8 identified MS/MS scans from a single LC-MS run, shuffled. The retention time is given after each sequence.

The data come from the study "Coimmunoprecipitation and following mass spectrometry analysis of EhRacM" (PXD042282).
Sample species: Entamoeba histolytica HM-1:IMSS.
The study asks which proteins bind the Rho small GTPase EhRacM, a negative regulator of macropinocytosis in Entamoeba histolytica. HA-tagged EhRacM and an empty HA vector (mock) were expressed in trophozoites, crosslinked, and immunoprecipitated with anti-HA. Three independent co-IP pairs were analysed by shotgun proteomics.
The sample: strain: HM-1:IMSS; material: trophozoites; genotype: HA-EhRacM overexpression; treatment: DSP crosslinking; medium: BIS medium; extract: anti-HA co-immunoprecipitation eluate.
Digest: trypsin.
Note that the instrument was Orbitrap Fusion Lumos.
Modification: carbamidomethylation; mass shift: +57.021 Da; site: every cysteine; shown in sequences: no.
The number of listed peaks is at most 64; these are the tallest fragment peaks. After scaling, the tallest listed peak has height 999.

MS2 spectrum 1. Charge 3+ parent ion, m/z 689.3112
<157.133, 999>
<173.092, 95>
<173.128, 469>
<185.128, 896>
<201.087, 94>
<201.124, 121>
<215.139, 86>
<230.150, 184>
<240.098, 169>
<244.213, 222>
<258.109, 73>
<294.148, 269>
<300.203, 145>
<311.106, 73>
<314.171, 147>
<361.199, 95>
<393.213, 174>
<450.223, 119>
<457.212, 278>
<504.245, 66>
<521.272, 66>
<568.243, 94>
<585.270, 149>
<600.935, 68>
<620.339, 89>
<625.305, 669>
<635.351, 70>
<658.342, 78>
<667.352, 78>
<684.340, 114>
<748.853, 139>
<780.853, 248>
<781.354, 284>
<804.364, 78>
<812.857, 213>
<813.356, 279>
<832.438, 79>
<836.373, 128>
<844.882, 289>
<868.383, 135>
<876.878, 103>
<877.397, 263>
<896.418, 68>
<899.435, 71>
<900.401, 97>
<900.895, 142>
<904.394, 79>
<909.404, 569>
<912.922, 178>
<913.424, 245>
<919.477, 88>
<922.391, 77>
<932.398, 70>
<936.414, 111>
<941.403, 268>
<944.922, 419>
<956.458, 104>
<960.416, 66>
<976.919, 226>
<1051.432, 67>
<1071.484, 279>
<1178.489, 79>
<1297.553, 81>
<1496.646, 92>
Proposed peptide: LAEQSERYEEM(ox)VQYM(ox)K
Confidence: 99%
Ions assigned: {"y2+": 294.15, "y3+": 457.21, "y4+": 585.27, "y5+": 684.34, "y7+": 960.42, "y12++": 812.86, "y13++": 876.88, "y14++": 941.40, "y15++": 976.92, "b2+": 185.13, "b3+": 314.17, "y2-CH4SO+": 230.15, "y3-CH4SO+": 393.21, "y4-CH4SO+": 521.27, "y4-NH3+": 568.24, "y5-CH4SO+": 620.34, "y7-CH4SO+": 896.42, "y12-CH4SO++": 780.85, "y13-CH4SO++": 844.88, "y14-CH4SO++": 909.40, "y14-H2O++": 932.40, "y15-CH4SO++": 944.92, "a2+": 157.13, "y12-CH4SO++ 13C": 781.35, "y12++ 13C": 813.36}
RT (min): 41.0

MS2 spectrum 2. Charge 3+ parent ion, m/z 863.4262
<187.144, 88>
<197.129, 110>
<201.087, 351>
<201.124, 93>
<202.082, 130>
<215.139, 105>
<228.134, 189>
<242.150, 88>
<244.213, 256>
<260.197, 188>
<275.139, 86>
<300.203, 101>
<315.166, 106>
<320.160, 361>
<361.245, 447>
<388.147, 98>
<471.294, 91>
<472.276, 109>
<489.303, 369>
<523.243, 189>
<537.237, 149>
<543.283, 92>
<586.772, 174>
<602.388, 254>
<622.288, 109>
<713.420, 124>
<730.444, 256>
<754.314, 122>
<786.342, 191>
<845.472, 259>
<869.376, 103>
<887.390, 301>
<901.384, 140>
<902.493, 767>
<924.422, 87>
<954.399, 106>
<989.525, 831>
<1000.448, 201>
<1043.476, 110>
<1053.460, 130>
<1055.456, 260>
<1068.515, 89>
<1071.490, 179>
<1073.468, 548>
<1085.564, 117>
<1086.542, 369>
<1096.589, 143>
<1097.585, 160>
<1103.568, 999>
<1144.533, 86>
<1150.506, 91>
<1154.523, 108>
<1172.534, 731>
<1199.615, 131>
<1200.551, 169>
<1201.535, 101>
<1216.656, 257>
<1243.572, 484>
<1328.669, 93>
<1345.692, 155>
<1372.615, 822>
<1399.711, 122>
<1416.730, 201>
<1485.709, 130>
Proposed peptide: TAFVDDHTWVAELNSGDQLQTIK
Confidence: 99%
Ions assigned: {"y2+": 260.20, "y3+": 361.25, "y4+": 489.30, "y5+": 602.39, "y6+": 730.44, "y7+": 845.47, "y8+": 902.49, "y9+": 989.53, "y10+": 1103.57, "y11+": 1216.66, "y12+": 1345.69, "y13+": 1416.73, "b3+": 320.16, "b7+": 786.34, "b8+": 887.39, "b9+": 1073.47, "b9++": 537.24, "b10+": 1172.53, "b10++": 586.77, "b11+": 1243.57, "b11++": 622.29, "b12+": 1372.62, "b13+": 1485.71, "y4-H2O+": 471.29, "y4-NH3+": 472.28, "y6-NH3+": 713.42, "y10-H2O+": 1085.56, "y10-NH3+": 1086.54, "y10-H2O++": 543.28, "y11-NH3+": 1199.62, "y12-NH3+": 1328.67, "y13-NH3+": 1399.71, "b8-H2O+": 869.38, "b9-H2O+": 1055.46, "b10-H2O+": 1154.52, "internal TI-CO": 187.14, "internal TI-H2O": 197.13, "internal AE": 201.09, "internal NS": 202.08, "internal TI": 215.14, "internal LN": 228.13, "internal QL": 242.15, "internal LNS": 315.17, "internal SGDQ": 388.15}
RT (min): 72.7

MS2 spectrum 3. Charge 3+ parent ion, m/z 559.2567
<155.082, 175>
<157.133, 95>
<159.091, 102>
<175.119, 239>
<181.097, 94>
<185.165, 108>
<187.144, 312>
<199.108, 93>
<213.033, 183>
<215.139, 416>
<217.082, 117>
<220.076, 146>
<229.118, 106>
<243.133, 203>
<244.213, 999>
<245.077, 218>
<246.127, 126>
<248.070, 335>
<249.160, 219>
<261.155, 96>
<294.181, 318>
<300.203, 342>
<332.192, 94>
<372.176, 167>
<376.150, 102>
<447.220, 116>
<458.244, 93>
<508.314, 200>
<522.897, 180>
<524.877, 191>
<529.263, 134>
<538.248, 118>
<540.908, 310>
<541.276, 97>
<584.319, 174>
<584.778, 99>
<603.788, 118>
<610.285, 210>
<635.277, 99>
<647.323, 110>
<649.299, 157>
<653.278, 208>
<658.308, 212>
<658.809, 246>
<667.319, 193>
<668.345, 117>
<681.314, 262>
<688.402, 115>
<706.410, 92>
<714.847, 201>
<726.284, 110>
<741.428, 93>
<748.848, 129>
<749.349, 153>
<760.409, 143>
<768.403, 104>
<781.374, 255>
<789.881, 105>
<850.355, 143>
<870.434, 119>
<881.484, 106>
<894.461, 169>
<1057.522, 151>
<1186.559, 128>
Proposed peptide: SCLEEYLKDDEFK
Confidence: 99%
Ions assigned: {"y2+": 294.18, "y4+": 538.25, "y5+": 653.28, "y6+": 781.37, "y7+": 894.46, "y8+": 1057.52, "y8++": 529.26, "y9+": 1186.56, "y10++": 658.31, "y11++": 714.85, "b2+": 248.07, "y5-H2O+": 635.28, "y9-H2O++": 584.78, "y10-H2O++": 649.30, "a2+": 220.08, "internal LEE": 372.18, "y10++ 13C": 658.81}
RT (min): 63.9

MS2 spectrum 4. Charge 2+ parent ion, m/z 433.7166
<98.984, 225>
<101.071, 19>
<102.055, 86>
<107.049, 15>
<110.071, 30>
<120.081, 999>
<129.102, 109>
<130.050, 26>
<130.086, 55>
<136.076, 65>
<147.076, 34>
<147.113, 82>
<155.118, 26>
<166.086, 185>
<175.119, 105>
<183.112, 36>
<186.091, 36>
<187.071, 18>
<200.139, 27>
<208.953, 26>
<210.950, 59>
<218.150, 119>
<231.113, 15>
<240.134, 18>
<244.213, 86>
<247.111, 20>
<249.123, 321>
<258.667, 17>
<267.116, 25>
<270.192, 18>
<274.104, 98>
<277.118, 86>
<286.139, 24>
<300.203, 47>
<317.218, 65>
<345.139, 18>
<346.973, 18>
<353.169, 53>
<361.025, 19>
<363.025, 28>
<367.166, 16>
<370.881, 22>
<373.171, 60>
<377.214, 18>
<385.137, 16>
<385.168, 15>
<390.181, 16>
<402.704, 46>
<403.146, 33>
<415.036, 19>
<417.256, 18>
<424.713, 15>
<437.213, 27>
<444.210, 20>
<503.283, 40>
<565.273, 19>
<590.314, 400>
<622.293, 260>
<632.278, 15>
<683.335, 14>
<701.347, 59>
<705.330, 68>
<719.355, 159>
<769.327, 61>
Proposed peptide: FESGEVAK
Confidence: 99%
Ions assigned: {"y1+": 147.11, "y2+": 218.15, "y3+": 317.22, "y5+": 503.28, "y6+": 590.31, "y7+": 719.36, "b2+": 277.12, "y1-H2O+": 129.10, "y1-NH3+": 130.09, "y2-H2O+": 200.14, "y7-H2O+": 701.35, "a2+": 249.12, "parent-H2O++": 424.71, "internal GE": 187.07, "internal ESG": 274.10, "internal GEV": 286.14, "internal SGEV": 373.17, "internal ESGE": 403.15, "Imm-E": 102.06, "Imm-F": 120.08}
Apparently also in the isolation window: VM(ox)GQFDR/2 at m/z 434.70, with y1+ 175.12, b2+ 247.11, y3+ 437.21, y4+ 565.27, y5+ 622.29, y6+ 769.33
RT (min): 25.1

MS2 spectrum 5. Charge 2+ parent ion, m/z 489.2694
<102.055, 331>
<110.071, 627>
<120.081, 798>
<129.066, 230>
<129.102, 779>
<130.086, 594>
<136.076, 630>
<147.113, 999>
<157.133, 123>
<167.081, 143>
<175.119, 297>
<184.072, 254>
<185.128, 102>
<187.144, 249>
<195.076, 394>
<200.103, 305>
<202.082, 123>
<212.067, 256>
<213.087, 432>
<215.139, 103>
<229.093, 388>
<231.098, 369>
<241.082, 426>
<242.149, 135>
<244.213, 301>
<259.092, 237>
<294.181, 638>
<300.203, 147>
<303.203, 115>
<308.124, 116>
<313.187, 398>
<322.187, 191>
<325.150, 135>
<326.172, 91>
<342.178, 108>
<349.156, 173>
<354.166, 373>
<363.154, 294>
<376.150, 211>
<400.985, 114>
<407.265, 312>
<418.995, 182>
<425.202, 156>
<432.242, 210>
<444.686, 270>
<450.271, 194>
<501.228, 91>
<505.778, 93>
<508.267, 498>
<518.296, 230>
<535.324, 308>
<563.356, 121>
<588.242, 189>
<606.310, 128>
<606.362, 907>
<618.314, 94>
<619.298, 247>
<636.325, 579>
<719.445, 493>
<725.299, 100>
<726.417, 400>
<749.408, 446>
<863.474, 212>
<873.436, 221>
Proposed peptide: EELAQIFK
Confidence: 99%
Ions assigned: {"y1+": 147.11, "y2+": 294.18, "y3+": 407.27, "y4+": 535.32, "y5+": 606.36, "y6+": 719.45, "b2+": 259.09, "y1-H2O+": 129.10, "y1-NH3+": 130.09, "y4-NH3+": 518.30, "b2-H2O+": 241.08, "b3-H2O+": 354.17, "b4-H2O+": 425.20, "a1+": 102.06, "a2+": 231.10, "internal LAQ": 313.19, "Imm-F": 120.08}
Apparently also in the isolation window: NNLQWFR/2 at m/z 489.25, with y1+ 175.12, b2+ 229.09, y2+ 322.19, b3+ 342.18, y3+ 508.27, y4+ 636.33, y5+ 749.41
RT (min): 62.2

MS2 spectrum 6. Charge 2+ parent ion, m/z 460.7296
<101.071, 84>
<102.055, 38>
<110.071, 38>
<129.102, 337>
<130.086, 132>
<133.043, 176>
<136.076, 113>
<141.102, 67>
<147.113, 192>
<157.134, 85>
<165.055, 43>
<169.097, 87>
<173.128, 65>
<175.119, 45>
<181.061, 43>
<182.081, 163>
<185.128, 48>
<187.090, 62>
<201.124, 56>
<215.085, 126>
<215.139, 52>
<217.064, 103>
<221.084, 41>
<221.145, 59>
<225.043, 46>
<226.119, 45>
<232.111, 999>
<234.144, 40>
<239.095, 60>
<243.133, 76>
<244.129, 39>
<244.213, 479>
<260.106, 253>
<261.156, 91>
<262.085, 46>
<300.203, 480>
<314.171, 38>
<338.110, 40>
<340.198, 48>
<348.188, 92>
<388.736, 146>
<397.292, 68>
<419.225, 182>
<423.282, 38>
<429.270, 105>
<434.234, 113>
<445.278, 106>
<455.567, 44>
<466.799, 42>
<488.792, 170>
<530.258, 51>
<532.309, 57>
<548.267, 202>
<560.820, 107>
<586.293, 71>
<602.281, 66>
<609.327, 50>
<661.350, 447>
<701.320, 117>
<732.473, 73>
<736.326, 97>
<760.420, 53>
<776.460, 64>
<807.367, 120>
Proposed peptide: CVIEASNK
Confidence: 99%
Ions assigned: {"y1+": 147.11, "y2+": 261.16, "y3+": 348.19, "y4+": 419.23, "y5+": 548.27, "y6+": 661.35, "y7+": 760.42, "b2+": 260.11, "y1-H2O+": 129.10, "y1-NH3+": 130.09, "y2-NH3+": 244.13, "y5-H2O+": 530.26, "a1+": 133.04, "a2+": 232.11, "internal IEA": 314.17, "Imm-E": 102.06}
RT (min): 25.1

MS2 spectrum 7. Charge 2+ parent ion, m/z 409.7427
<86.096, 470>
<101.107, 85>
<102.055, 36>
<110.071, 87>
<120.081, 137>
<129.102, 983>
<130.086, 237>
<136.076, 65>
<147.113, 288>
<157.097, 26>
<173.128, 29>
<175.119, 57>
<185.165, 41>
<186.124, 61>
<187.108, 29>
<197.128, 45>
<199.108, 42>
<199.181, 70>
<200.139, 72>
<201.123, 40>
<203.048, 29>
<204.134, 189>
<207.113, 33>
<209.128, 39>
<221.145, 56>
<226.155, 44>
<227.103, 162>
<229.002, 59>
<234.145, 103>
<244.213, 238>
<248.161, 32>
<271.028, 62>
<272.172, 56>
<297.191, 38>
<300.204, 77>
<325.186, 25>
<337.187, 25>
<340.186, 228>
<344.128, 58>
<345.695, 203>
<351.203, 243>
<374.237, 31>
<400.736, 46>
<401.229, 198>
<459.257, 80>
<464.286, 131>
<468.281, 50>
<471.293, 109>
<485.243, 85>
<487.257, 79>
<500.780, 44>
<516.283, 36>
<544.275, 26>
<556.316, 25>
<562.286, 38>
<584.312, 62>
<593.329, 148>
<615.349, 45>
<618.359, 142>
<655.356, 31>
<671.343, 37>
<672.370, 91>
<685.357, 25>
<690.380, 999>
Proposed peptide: KPELFGK
Confidence: 99%
Ions assigned: {"y1+": 147.11, "y2+": 204.13, "y3+": 351.20, "y4+": 464.29, "y5+": 593.33, "y6+": 690.38, "y6++": 345.70, "b2+": 226.16, "b4+": 468.28, "b5+": 615.35, "b6+": 672.37, "y1-H2O+": 129.10, "y1-NH3+": 130.09, "y2-H2O+": 186.12, "y2-NH3+": 187.11, "b2-NH3+": 209.13, "b3-H2O+": 337.19, "a1+": 101.11, "parent-H2O++": 400.74, "parent-NH3++": 401.23, "internal PE-CO": 199.11, "internal PE": 227.10, "internal PEL": 340.19, "internal PELF": 487.26, "internal PELFG": 544.28, "Imm-L/I": 86.10, "Imm-E": 102.06, "Imm-F": 120.08}
RT (min): 33.7

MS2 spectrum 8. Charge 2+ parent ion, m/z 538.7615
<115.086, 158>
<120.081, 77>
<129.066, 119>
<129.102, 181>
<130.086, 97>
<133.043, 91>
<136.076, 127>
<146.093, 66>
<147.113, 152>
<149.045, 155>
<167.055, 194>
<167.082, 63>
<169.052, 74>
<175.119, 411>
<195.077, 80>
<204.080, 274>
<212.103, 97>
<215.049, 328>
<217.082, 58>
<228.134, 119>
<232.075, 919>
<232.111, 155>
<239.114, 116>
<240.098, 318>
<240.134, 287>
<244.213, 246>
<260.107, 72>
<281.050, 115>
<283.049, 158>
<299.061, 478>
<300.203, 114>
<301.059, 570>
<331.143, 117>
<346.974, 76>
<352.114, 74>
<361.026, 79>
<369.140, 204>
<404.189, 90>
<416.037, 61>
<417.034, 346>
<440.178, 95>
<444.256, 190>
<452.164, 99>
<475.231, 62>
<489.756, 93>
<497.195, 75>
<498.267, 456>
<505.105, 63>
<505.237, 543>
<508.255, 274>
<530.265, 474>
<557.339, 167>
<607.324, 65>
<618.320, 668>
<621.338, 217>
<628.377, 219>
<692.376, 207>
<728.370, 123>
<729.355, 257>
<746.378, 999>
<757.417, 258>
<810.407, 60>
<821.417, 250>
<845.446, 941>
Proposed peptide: ACVQLTNDR
Confidence: 99%
Ions assigned: {"y1+": 175.12, "y3+": 404.19, "y4+": 505.24, "y5+": 618.32, "y6+": 746.38, "y7+": 845.45, "b2+": 232.08, "b3+": 331.14, "y6-H2O+": 728.37, "y6-NH3+": 729.36, "a2+": 204.08, "Imm-C(cam)": 133.04}
RT (min): 31.5